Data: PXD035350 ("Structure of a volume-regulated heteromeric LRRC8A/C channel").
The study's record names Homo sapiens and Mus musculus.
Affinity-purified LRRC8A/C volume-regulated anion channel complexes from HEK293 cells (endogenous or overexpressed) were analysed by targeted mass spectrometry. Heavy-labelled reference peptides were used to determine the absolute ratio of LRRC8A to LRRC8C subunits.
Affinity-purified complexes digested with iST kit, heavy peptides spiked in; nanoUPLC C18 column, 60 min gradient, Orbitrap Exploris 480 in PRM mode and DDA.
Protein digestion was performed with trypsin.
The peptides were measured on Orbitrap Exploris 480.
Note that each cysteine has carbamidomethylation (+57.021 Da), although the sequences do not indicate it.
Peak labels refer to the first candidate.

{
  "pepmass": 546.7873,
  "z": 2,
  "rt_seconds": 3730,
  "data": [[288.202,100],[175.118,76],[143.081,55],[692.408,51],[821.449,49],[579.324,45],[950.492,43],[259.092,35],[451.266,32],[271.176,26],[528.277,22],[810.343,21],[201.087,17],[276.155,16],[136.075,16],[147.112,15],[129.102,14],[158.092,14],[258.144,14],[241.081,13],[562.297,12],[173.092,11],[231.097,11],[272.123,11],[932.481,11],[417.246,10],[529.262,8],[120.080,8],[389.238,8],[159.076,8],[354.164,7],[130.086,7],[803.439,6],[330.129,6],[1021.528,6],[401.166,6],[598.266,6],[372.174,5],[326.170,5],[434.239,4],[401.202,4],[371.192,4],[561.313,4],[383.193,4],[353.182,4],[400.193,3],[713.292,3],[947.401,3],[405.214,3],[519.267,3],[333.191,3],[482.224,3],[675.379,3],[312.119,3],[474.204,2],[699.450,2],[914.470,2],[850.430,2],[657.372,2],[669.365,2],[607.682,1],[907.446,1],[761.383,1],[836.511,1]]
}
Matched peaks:
* 175.118 = y1
* 288.202 = y2
* 451.266 = y3
* 579.324 = y4
* 692.408 = y5
* 821.449 = y6
* 950.492 = y7
* 1021.528 = y8
* 143.081 = b2
* 272.123 = b3
* 401.166 = b4
* 158.092 = y1-NH3
* 271.176 = y2-NH3
* 434.239 = y3-NH3
* 561.313 = y4-H2O
* 562.297 = y4-NH3
* 675.379 = y5-NH3
* 803.439 = y6-H2O
* 932.481 = y7-H2O
* 173.092 = internal AE-CO
* 201.087 = internal AE
* 231.097 = internal EE-CO
* 241.081 = internal EE-H2O
* 259.092 = internal EE
* 312.119 = internal AEE-H2O
* 330.129 = internal AEE
* 353.182 = internal ELQ-H2O
* 354.164 = internal EEL-H2O
* 371.192 = internal ELQ
* 372.174 = internal EEL
* 405.214 = internal LQY
* 136.075 = immonium Y
Best candidate: AAEELQYLR, very high, 99%
Modifications: none
Elemental formula: C48H77N13O16
Calculated mass: 1091.5611 Da
Precursor mass error: -1.0 ppm
Intensity explained: 77%
Residues the ladder does not order: none